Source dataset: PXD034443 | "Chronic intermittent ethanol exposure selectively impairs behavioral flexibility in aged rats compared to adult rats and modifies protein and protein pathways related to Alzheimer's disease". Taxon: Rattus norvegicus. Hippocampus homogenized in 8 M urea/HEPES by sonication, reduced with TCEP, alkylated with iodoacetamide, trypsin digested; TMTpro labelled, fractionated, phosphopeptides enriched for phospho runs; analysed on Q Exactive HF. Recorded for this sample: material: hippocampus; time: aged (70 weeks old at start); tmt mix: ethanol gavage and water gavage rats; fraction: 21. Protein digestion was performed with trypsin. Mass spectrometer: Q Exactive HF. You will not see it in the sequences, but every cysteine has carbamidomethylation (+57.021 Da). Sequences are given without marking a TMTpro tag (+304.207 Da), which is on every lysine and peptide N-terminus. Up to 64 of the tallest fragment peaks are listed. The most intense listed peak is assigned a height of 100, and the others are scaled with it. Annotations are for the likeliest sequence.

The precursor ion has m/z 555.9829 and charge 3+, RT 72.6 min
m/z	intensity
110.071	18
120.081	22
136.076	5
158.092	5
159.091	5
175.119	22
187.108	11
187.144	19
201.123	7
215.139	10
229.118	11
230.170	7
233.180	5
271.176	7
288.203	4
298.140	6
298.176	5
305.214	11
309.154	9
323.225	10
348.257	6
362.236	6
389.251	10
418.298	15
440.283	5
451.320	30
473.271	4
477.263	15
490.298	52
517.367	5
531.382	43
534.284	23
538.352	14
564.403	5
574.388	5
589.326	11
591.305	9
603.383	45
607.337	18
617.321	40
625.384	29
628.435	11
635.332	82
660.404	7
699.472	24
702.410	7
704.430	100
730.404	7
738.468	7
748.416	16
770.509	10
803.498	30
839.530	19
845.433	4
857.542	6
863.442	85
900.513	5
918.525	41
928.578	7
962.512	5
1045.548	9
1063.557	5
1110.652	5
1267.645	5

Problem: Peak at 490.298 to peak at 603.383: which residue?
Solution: The gap comes to 113.085. The residue that fits is leucine or isoleucine (L/I), residue mass 113.084.

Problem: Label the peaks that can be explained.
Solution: 175.119: y1 +R | 288.203: y2 +L | 389.251: y3 +T | 490.298: y4 +T | 603.383: y5 +I | 704.430: y6 +T | 803.498: y7 +V | 918.525: y8 +D | 362.236: b1 +G | 477.263: b2 +D | 534.284: b3 +G | 635.332: b4 +T | 748.416: b5 +L | 863.442: b6 +D | 962.512: b7 +V | 1063.557: b8 +T | 158.092: y1-NH3 | 271.176: y2-NH3 | 473.271: y4-NH3 | 900.513: y8-H2O | 617.321: b4-H2O | 730.404: b5-H2O | 845.433: b6-H2O | 1045.548: b8-H2O | 607.337: a4 | 187.144: internal TL-CO | 201.123: internal VT | 215.139: internal TL | 229.118: internal LD | 305.214: cleaved tag

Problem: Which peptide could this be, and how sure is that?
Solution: GDGTLDVTITTLR, probability 0.99

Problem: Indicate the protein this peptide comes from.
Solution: Leucine-rich repeat and fibronectin type III domain-containing protein 1 (Lrfn1, P0C7J6), residues 351 to 363 (not unique: other genes encoding it, 1).